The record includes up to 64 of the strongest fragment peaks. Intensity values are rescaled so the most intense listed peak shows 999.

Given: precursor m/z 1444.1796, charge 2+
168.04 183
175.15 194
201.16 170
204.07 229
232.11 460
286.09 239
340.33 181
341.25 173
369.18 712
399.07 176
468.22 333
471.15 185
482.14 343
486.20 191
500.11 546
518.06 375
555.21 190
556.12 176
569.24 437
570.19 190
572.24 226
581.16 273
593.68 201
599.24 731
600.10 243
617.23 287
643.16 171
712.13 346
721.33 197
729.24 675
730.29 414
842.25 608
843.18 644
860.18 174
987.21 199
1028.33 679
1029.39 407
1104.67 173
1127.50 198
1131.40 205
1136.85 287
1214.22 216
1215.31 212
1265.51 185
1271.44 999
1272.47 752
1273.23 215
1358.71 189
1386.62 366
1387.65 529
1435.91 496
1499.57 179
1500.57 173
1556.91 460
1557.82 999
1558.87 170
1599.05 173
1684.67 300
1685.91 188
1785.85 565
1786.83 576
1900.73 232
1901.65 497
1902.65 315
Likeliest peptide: GDIMTVLEQDTQGLDGWWLC[+57.0215]SLHGR - confident, 99%
Modified residues: carbamidomethylation on C20; Monoisotopic mass: 2886.3429 Da; Share of listed intensity explained: 63%; Bonds covered: 19 of 24; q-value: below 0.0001; Protein: Breast cancer anti-estrogen resistance protein 1 (BCAR1, P56945); Observed mass: 2886.345 Da; Order not fixed by the main ion series: G1-I3, M4-T5, L7-Q9
Fragment matches:
168.04 183 unassigned
175.15 194 y1
201.16 170 unassigned
204.07 229 unassigned
232.11 460 y2
286.09 239 b3
340.33 181 unassigned
341.25 173 unassigned
369.18 712 y3
399.07 176 b4-H2O
468.22 333 unassigned
471.15 185 unassigned
482.14 343 y4
486.20 191 unassigned
500.11 546 b5-H2O
518.06 375 b5
555.21 190 unassigned
556.12 176 unassigned
569.24 437 y5
570.19 190 y5 13C
572.24 226 unassigned
581.16 273 unassigned
593.68 201 unassigned
599.24 731 b6-H2O
600.10 243 b6-H2O 13C
617.23 287 b6
643.16 171 unassigned
712.13 346 b7-H2O or y6-NH3
721.33 197 unassigned
729.24 675 y6
730.29 414 unassigned
842.25 608 y7
843.18 644 y14++
860.18 174 unassigned
987.21 199 b9
1028.33 679 y8
1029.39 407 y8 13C
1104.67 173 unassigned
1127.50 198 unassigned
1131.40 205 unassigned
1136.85 287 unassigned
1214.22 216 y9
1215.31 212 unassigned
1265.51 185 unassigned
1271.44 999 y10
1272.47 752 y10 13C
1273.23 215 unassigned
1358.71 189 unassigned
1386.62 366 y11
1387.65 529 unassigned
1435.91 496 precursor-NH3++
1499.57 179 y12
1500.57 173 y12 13C
1556.91 460 y13
1557.82 999 unassigned
1558.87 170 unassigned
1599.05 173 unassigned
1684.67 300 y14
1685.91 188 unassigned
1785.85 565 y15
1786.83 576 y15 13C
1900.73 232 y16
1901.65 497 unassigned
1902.65 315 unassigned

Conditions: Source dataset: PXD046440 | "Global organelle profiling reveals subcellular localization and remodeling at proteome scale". Species listed for the study: Homo sapiens and Human coronavirus OC43. Recorded for this sample: strain: HEK293; material: cells. Protease: trypsin. The peptide ions were fragmented by HCD; the mass spectrometer was Orbitrap Fusion Lumos. Expect fragment mass errors of up to 0.5 m/z.